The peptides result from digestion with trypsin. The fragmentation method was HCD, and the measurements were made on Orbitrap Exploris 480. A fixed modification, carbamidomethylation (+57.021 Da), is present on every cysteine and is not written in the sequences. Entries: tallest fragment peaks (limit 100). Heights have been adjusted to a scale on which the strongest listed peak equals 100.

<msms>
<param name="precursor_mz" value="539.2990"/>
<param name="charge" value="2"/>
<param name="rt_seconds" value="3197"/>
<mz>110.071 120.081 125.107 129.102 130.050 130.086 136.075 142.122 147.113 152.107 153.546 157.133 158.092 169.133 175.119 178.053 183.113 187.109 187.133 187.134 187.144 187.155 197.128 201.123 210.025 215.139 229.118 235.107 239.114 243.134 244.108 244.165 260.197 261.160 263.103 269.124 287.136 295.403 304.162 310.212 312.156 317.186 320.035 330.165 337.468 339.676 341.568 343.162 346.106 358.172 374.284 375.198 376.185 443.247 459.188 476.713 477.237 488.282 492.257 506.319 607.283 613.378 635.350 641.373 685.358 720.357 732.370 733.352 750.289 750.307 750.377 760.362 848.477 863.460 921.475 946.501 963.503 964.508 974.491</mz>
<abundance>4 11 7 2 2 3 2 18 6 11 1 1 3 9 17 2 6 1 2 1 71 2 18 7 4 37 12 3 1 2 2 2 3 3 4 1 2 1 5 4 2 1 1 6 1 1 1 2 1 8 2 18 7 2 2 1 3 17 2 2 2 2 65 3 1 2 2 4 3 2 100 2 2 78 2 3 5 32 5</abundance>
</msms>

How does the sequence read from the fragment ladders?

The precursor ion at m/z 539.2990 carries charge 2+, so its neutral mass is 1076.583 Da.

y ions: C-terminus first, starting mass water plus a proton (19.018):
y1 175.119: +156.101 = R
y2 304.162: +129.043 = E
y3 375.198: +71.036 = A
y4 488.282: +113.084 = L/I
y5 635.350: +147.068 = F
y6 750.377: +115.027 = D
y7 863.460: +113.083 = L/I
y8 964.508: +101.048 = T
MH+ minus the last y ion: 113.08 = L/I

With a proton (1.007) as the starting point, the b ladder from the N-terminus reads:
b2 215.139: +214.132 = a gap that fits L/I + T (order open)
b4 443.247: +228.108 = a gap that fits D + L/I, or E + V, or M + P (order open)

Calculated mass 1076.587 Da; matched peptide LTIDFIAER. Caveat: nothing in these steps tells L from I.

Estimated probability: 99%
Annotated peaks:
* 175.119 = y1 +R
* 304.162 = y2 +E
* 375.198 = y3 +A
* 488.282 = y4 +I
* 635.350 = y5 +F
* 750.377 = y6 +D
* 863.460 = y7 +I
* 964.508 = y8 +T
* 215.139 = b2 +LT
* 443.247 = b4 +ID
* 158.092 = y1-NH3
* 287.136 = y2-NH3
* 358.172 = y3-NH3
* 732.370 = y6-H2O
* 733.352 = y6-NH3
* 946.501 = y8-H2O
* 197.128 = b2-H2O
* 310.212 = b3-H2O
* 187.144 = a2
* 201.123 = int ID-CO
* 229.118 = int ID
* 235.107 = int DF-CO
* 261.160 = int FI
* 263.103 = int DF
* 312.156 = int TID-H2O
* 330.165 = int TID
* 376.185 = int IDF
* 477.237 = int TIDF
* 120.081 = imm. F